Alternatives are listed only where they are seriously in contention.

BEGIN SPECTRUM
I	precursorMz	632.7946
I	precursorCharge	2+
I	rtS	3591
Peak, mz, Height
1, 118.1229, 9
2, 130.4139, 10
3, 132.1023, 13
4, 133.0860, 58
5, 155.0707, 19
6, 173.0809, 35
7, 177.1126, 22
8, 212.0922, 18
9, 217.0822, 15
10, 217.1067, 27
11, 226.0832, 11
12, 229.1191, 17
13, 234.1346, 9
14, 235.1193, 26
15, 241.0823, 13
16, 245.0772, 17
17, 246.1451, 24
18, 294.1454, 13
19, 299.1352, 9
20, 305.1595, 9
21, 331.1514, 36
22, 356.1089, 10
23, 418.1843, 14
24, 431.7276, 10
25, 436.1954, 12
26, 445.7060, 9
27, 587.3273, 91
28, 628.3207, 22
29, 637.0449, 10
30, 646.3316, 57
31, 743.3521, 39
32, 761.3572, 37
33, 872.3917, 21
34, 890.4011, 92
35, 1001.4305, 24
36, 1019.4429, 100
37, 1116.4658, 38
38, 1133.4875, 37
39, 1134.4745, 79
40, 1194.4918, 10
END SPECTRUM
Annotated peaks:
y(1) +L: 132.1023
y(2) +N: 246.1451
b(2) +HP: 235.1193
b(4) +NS: 436.1954
b(6) +PL: 646.3316
b(7) +D: 761.3572
b(8) +E: 890.4011
b(8)^2+: 445.7060
b(9) +E: 1019.4429
b(10) +N: 1133.4875
y(2)-NH3: 229.1191
b(2)-H2O: 217.1067
b(3)-H2O: 331.1514
b(4)-H2O: 418.1843
b(6)-H2O: 628.3207
b(7)-H2O: 743.3521
b(8)-H2O: 872.3917
b(9)-H2O: 1001.4305
b(10)-NH3: 1116.4658
DE-CO internal: 217.0822
DE internal: 245.0772
PNS internal: 299.1352
Top hit: HPNSPLDEENL - 0.99
Monoisotopic mass: 1263.5731 Da | Precursor error: +1.2 ppm | From protein: Alpha-1-antichymotrypsin (SERPINA3, P01011) | Protein's organism: Homo sapiens | Measured neutral mass: 1263.575 Da

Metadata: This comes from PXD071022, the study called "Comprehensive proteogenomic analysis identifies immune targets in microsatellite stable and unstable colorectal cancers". The sample comes from Homo sapiens. Recorded for this sample: material: primary tumor tissue (rectum); clinical group: rectum adenocarcinoma; extract: HLA class I peptides (W6/32 immunoprecipitation). The peptides were measured without protease digestion. Measured on Orbitrap Ascend.